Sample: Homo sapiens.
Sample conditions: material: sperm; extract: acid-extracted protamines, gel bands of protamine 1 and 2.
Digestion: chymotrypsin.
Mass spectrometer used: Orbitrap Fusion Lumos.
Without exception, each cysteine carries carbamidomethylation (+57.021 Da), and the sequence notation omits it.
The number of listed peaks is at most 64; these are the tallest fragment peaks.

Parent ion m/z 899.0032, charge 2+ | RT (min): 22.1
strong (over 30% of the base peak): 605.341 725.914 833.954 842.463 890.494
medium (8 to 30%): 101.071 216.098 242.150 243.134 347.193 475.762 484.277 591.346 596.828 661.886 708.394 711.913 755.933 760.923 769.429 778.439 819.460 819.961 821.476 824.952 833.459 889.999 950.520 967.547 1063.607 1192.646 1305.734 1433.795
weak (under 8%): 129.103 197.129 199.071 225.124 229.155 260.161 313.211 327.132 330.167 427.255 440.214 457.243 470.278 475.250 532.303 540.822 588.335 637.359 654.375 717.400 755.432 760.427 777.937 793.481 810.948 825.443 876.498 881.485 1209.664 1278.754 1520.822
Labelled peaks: 890.49 = precursor-NH3++, 605.34 = b10++, 833.95 = b14++ iso1, 725.91 = b12++, 950.52 = b8-NH3+, 484.28 = b8++, 216.10 = QS internal, 1192.65 = b10-NH3+, 833.46 = b14++, 243.13 = y2-NH3+, 242.15 = y2-H2O+, 821.48 = b7-NH3+, 596.83 = b10-NH3++, 890.00 = precursor-H2O++, 661.89 = b11++, 769.43 = b13++, 1305.73 = b11-NH3+, 967.55 = b8+, 1433.80 = b12-NH3+, 760.92 = b13-NH3++, 1063.61 = b9-NH3+, 475.76 = b8-NH3++, 347.19 = y3+, 708.39 = b6-NH3+, 101.07 = immonium Q, 824.95 = b14-NH3++, 637.36 = b5-NH3+, 760.43 = b13-H2O++, 1209.66 = b10+, 540.82 = b9++, 260.16 = y2+, 330.17 = y3-NH3+, 457.24 = y4-H2O+, 427.26 = b3+, 475.25 = y4+, 717.40 = b12-NH3++, 532.30 = b9-NH3++, 654.38 = b5+, 313.21 = b2+, 1520.82 = b13-NH3+, 588.34 = y5+
Sequence: RRNVQALEIELQSQL
Posterior probability: 99%
Lower-ranked matches: none
Modified residues: none
Backbone bonds with an ion: 10 of 14
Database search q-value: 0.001
From protein: Keratin, type I cytoskeletal 10 (KRT10, P13645)
Taxon: Homo sapiens
Observed mass: 1795.992 Da